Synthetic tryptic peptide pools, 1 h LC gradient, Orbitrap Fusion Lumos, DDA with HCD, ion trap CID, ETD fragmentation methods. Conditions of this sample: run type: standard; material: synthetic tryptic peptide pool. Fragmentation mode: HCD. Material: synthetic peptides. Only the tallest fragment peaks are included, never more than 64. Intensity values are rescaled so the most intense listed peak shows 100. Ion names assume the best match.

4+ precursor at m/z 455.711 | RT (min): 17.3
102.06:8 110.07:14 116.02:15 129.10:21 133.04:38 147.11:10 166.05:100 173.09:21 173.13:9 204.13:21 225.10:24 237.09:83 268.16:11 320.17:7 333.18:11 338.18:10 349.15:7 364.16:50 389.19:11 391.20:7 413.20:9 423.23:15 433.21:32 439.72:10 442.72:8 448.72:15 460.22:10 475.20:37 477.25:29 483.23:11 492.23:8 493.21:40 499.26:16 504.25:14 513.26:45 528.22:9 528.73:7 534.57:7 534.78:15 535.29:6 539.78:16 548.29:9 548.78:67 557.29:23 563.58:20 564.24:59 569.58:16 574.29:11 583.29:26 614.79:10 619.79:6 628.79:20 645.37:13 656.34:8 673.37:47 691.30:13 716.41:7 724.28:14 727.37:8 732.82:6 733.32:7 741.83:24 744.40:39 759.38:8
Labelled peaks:
mz,ion
147.11,y1 +K
204.13,y2 +G
364.16,y3 +C[Carbamidomethyl]
493.21,y4 +E
564.24,y5 +A
724.28,y6 +C[Carbamidomethyl]
691.30,y12^2+
741.83,y13^2+ +T
569.58,y15^3+ +SH
338.18,b3 +LSH
391.20,b7^2+
439.72,b8^2+ +P
513.26,b9^2+ +F
548.78,b10^2+ +A
628.79,b11^2+ +C[Carbamidomethyl]
129.10,y1-H2O
475.20,y4-H2O
732.82,y13-H2O^2+
733.32,y13-NH3^2+
320.17,b3-H2O
504.25,b9-H2O^2+
539.78,b10-H2O^2+
619.79,b11-H2O^2+
173.13,a2
225.10,int. SH
102.06,immonium E
110.07,immonium H
133.04,immonium C(cam)
Proposed peptide: LSHTGERPFAC[Carbamidomethyl]AEC[Carbamidomethyl]GK - 99%
Modifications: carbamidomethylation on C11 and carbamidomethylation on C14; Chemical formula: C75H118N24O25S2; Share of listed intensity explained: 47%; Residues whose order the peaks leave open: S2-H3, G5-R7